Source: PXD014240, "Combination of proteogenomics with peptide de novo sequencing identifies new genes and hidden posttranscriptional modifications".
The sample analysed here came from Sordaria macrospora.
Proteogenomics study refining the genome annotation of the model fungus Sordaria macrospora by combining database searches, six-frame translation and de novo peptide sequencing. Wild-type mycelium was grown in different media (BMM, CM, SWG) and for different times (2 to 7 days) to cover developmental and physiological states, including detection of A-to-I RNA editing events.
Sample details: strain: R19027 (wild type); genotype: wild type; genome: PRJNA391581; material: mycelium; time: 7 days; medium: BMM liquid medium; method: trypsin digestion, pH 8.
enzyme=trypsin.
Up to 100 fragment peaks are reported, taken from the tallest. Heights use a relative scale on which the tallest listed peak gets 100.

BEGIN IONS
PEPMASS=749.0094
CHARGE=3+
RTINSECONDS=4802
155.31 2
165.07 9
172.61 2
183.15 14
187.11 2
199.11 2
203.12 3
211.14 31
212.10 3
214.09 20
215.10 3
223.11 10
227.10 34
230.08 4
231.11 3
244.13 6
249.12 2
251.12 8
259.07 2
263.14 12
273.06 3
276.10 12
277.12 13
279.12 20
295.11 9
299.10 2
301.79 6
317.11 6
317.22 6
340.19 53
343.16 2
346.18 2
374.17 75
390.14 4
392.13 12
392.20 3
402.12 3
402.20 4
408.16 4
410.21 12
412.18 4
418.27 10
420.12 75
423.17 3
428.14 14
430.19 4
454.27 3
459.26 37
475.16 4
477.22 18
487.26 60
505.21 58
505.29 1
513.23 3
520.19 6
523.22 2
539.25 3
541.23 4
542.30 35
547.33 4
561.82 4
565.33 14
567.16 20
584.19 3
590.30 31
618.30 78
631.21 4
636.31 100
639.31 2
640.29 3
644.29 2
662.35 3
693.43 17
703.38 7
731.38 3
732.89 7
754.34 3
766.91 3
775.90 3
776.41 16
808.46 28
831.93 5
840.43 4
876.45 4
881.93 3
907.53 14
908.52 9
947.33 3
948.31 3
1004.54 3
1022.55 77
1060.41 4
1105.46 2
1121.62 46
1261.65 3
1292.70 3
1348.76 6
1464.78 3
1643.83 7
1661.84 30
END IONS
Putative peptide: C[+39.9949]EFM[+15.9949]QSDGGLVDVDKFTGLK
Probability correct: 0.75
Measured neutral mass: 2244.006 Da
Fragment annotation:
mz,ion
1022.55,y9
420.12,b3
1121.62,y10
1661.84,y16-NH3
808.46,y7
567.16,b4
693.43,y6
565.33,y5
907.53,y8
392.13,a3
418.27,y4
317.11,internal SDGG
317.22,y3
1348.76,y13
230.08,internal DGG
1060.41,b10-CH4SO
547.33,y5-H2O
1004.54,y9-H2O
273.06,b2
454.27,y8²⁺
775.90,y15²⁺
423.17,internal FM[+15.9949]Q
402.12,b3-H2O
766.91,y15-H2O²⁺
343.16,internal DGGL